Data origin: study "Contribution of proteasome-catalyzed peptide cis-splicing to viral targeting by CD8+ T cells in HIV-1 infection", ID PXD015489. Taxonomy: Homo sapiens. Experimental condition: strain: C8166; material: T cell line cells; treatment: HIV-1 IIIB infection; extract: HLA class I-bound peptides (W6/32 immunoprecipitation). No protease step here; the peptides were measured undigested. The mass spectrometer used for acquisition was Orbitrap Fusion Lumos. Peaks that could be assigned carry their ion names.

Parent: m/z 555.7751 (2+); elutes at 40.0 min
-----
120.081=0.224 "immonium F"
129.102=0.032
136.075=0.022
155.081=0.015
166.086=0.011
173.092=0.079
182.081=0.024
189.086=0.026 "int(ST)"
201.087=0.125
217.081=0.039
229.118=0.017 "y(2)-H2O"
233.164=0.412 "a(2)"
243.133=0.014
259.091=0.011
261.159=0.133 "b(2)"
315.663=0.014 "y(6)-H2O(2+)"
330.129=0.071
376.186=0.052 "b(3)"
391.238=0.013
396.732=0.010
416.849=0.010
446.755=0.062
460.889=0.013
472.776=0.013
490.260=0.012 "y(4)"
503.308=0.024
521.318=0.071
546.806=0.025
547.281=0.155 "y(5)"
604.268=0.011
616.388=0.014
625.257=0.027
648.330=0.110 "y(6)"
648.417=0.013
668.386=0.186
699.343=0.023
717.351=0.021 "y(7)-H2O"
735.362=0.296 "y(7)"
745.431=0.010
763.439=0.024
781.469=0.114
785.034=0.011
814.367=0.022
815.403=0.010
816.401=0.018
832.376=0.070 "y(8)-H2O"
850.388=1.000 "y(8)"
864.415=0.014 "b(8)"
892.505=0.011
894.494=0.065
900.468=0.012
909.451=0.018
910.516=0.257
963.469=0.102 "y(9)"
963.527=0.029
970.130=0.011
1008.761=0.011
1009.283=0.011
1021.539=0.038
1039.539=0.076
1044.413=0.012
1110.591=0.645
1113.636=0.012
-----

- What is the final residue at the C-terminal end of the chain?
  D (aspartate).

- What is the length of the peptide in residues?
  Peptide length = 10 residues.

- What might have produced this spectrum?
  FLDSTGSRLD [99%]
Likely co-fragmented peptide: AEELFARKF, charge 2, m/z 555.80; its peaks: 166.09 [y(1)], 201.09 [b(2)], 330.13 [b(3)], 521.32 [y(4)], 668.39 [y(5)], 781.47 [y(6)], 910.52 [y(7)]